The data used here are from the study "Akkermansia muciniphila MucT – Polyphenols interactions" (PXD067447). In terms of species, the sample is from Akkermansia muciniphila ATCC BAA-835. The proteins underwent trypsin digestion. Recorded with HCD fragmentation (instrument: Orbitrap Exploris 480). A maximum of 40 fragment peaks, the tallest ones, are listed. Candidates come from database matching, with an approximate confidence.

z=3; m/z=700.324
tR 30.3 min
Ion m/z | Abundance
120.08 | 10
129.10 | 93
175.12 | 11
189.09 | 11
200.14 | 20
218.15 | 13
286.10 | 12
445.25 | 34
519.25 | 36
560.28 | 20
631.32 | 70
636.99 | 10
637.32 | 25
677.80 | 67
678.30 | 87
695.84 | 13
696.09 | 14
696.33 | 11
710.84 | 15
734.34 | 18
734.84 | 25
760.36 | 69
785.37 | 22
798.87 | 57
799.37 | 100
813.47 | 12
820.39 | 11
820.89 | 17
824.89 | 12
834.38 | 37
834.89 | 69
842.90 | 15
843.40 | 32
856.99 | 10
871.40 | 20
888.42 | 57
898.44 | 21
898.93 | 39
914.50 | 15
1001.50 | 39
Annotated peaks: 218.15 [y2], 710.84 [y13^2], 824.89 [y15^2], 898.44 [y16^2], 129.10 [y1-H2O], 200.14 [y2-H2O], 1001.50 [y9-NH3], 637.32 [y12-H2O^2], 286.10 [b3-H2O], 189.09 [a2], 120.08 [imm. F], 898.93 [y16^2 M+1]
Assignment: DTSFEVEEGSDFRIPGDAK (90%)
Theoretical neutral mass: 2097.9491 Da; Intensity explained: 24%; Backbone bonds with an ion: 4 of 18; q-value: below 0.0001; From protein: Uncharacterized protein (Amuc_1099, B2UR40)
Likely co-fragmented peptide: RFRYANNDMADLEAKLQEADAAGAR (4+), giving 175.12 [y1], 445.25 [y5], 560.28 [y6], 631.32 [y7], 760.36 [y8], 888.42 [y9]